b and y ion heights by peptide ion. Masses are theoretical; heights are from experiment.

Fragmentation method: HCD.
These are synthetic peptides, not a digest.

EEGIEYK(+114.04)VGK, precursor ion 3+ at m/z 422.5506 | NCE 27
147.113:21% = y1
152.105:1% = y3^2+
204.134:93% = y2
259.092:8% = b2
273.174:11% = y4^2+
303.203:100% = y3
316.114:9% = b3
354.706:24% = y5^2+
419.227:6% = y6^2+
429.198:7% = b4
475.769:8% = y7^2+
504.280:6% = y8^2+
545.341:43% = y4
708.404:29% = y5
721.304:2% = b6
837.446:29% = y6
950.531:1% = y7

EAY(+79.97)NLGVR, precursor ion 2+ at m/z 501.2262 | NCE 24
175.119:26% = y1
201.087:5% = b2
274.187:13% = y2
331.209:100% = y3
401.186:5% = y6^2+
436.705:7% = y7^2+
444.117:2% = b3
444.293:27% = y4
558.336:22% = y5
671.244:2% = b5
801.365:25% = y6
872.403:3% = y7

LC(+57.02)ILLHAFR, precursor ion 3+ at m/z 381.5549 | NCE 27
175.119:13% = y1
265.645:57% = y4^2+
274.122:72% = b2
322.187:53% = y2
378.729:44% = y6^2+
387.206:35% = b3
393.224:56% = y3
435.271:47% = y7^2+
500.290:6% = b4
515.287:62% = y8^2+
530.283:100% = y4
643.367:90% = y5
756.452:100% = y6
869.536:4% = y7

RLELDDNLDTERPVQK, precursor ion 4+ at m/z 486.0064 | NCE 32
147.113:4% = y1
270.192:14% = b2
314.200:54% = y5^2+
378.722:4% = y6^2+
399.235:61% = b3
429.246:22% = y7^2+
485.254:2% = b8^2+
486.759:62% = y8^2+
512.319:30% = b4
543.301:11% = y9^2+
600.323:3% = y10^2+
627.394:100% = y5
657.836:2% = y11^2+
742.373:34% = b6
756.436:13% = y6
856.416:41% = b7
972.511:5% = y8

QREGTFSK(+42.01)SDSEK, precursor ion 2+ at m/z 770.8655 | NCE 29
147.113:55% = y1
276.155:24% = y2
285.167:11% = b2
363.187:98% = y3
471.231:7% = b4
478.214:27% = y4
565.246:39% = y5
697.813:7% = b12^2+
719.347:13% = b6
822.384:12% = y7
976.485:33% = b8
1063.517:10% = b9
1178.544:100% = b10
1256.564:11% = y11
1265.576:12% = b11
1394.618:45% = b12

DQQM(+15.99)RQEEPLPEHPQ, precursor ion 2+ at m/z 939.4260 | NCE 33
147.076:13% = y1
244.129:100% = y2
372.151:2% = b3
381.188:14% = y3
531.219:3% = b8^2+
579.746:4% = b9^2+
607.283:27% = y5
636.288:2% = b10^2+
684.814:1% = b11^2+
817.420:8% = y7
817.865:10% = b13^2+
881.912:5% = y14^2+
932.389:3% = b7
1061.432:8% = b8
1271.568:12% = b10
1497.664:4% = b12

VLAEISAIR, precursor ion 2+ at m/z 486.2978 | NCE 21
175.119:2% = y1
213.160:60% = b2
284.197:12% = b3
288.203:1% = y2
359.240:4% = y3
380.222:6% = y7^2+
413.239:11% = b4
436.764:8% = y8^2+
446.272:20% = y4
526.324:5% = b5
559.356:20% = y5
688.399:20% = y6
759.436:100% = y7
872.520:7% = y8

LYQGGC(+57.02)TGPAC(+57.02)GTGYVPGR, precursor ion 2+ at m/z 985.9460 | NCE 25
175.119:4% = y1
232.140:1% = y2
277.155:5% = b2
329.193:100% = y3
405.213:6% = b3
428.262:15% = y4
462.235:1% = b4
519.256:1% = b5
591.325:3% = y5
648.346:7% = y6
679.287:3% = b6
749.394:1% = y7
780.334:4% = b7
783.843:4% = y16^2+
806.416:10% = y8
837.356:3% = b8
847.872:14% = y17^2+
929.404:3% = y18^2+
966.446:8% = y9
1005.446:3% = b10
1037.483:2% = y10
1134.536:15% = y11
1165.476:2% = b11
1191.557:20% = y12
1292.605:13% = y13
1323.546:2% = b13
1380.567:2% = b14
1452.636:5% = y14
1509.657:5% = y15
1543.630:4% = b15
1566.679:14% = y16
1642.699:13% = b16
1694.737:2% = y17

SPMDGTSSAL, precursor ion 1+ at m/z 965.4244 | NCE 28
185.092:18% = b2
203.139:4% = y2
290.171:5% = y3
316.133:11% = b3
377.203:7% = y4
431.159:84% = b4
478.251:4% = y5
488.181:45% = b5
535.272:11% = y6
589.229:100% = b6
650.299:19% = y7
676.261:48% = b7
763.293:44% = b8
781.340:10% = y8
834.330:74% = b9
878.392:32% = y9

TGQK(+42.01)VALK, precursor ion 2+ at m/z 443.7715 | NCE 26
147.113:53% = y1
159.076:47% = b2
260.197:31% = y2
287.135:14% = b3
300.708:1% = y5^2+
331.234:52% = y3
364.737:38% = y6^2+
393.248:40% = y7^2+
430.302:46% = y4
457.241:21% = b4
556.309:10% = b5
600.408:100% = y5
627.346:14% = b6
728.466:54% = y6
740.430:6% = b7
785.488:63% = y7

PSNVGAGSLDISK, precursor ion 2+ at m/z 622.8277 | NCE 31
147.113:20% = y1
185.092:20% = b2
234.145:29% = y2
299.135:54% = b3
347.229:14% = y3
398.203:24% = b4
455.225:4% = b5
462.256:8% = y4
526.262:7% = b6
575.340:3% = y5
662.372:8% = y6
719.393:25% = y7
790.430:17% = y8
847.452:100% = y9
898.427:9% = b10
946.520:19% = y10
1011.511:4% = b11
1060.563:20% = y11
1098.543:2% = b12
1147.595:23% = y12